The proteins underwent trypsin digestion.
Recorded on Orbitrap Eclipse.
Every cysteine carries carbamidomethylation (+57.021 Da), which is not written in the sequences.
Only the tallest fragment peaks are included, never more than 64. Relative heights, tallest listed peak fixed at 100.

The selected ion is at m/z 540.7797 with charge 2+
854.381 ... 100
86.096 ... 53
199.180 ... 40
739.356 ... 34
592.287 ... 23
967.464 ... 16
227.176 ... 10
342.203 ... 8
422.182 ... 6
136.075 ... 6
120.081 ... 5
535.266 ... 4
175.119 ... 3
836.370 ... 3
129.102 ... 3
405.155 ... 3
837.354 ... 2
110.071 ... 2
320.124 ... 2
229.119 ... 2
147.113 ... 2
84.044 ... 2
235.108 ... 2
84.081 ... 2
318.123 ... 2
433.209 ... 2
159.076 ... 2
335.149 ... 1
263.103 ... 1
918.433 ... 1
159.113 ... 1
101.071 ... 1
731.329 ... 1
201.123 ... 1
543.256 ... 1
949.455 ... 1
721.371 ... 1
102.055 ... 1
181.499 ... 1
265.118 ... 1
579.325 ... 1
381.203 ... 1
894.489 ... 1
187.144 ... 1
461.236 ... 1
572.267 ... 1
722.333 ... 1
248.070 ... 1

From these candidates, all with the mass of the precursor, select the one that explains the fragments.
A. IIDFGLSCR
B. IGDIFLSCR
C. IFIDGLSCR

The answer is A, IIDFGLSCR. Matched b and y ions per candidate: 10 for A, 5 for B and 6 for C.

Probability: 99%
Assignments:
  175.119 y1
  335.149 y2
  422.182 y3
  535.266 y4
  592.287 y5
  739.356 y6
  854.381 y7
  967.464 y8
  227.176 b2
  342.203 b3
  318.123 y2-NH3
  405.155 y3-NH3
  722.333 y6-NH3
  836.370 y7-H2O
  837.354 y7-NH3
  949.455 y8-H2O
  199.180 a2
  201.123 int LS
  229.119 int ID
  235.108 int DF-CO
  248.070 int SC
  263.103 int DF
  320.124 int DFG
  433.209 int IDFG
  86.096 immonium L/I
  120.081 immonium F